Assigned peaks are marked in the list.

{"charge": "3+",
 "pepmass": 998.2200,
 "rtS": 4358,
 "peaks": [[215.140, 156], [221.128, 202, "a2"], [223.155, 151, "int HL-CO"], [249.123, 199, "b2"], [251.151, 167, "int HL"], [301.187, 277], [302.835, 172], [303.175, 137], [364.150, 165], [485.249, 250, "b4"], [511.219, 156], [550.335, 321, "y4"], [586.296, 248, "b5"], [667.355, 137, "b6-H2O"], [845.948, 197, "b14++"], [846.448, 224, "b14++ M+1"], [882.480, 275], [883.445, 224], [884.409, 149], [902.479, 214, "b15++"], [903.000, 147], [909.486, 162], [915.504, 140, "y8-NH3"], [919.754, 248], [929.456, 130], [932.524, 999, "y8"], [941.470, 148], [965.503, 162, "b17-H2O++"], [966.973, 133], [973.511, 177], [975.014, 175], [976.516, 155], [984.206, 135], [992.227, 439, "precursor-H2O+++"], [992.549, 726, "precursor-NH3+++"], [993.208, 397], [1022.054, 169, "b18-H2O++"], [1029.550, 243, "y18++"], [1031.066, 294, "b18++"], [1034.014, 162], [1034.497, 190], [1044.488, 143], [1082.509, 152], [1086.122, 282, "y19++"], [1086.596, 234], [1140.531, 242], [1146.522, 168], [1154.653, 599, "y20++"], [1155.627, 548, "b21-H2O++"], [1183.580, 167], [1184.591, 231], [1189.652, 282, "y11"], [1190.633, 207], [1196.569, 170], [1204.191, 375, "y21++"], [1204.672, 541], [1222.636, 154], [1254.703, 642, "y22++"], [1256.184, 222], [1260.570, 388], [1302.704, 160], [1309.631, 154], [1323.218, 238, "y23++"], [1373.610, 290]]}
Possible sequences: {"TFVHTVHLLQRQTELGSLPVADVLYR": "very likely, 90%"}
Modifications: none; Chemical formula: C136H218N38O38; Calculated mass: 2991.6294 Da; Backbone bonds with an ion: 11 of 25; Precursor neutral mass: 2991.638 Da

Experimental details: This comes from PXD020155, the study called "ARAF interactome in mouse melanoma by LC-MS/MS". The sample was obtained from Mus musculus. Digested with trypsin. Fragmentation: HCD; instrument: Q Exactive HF-X.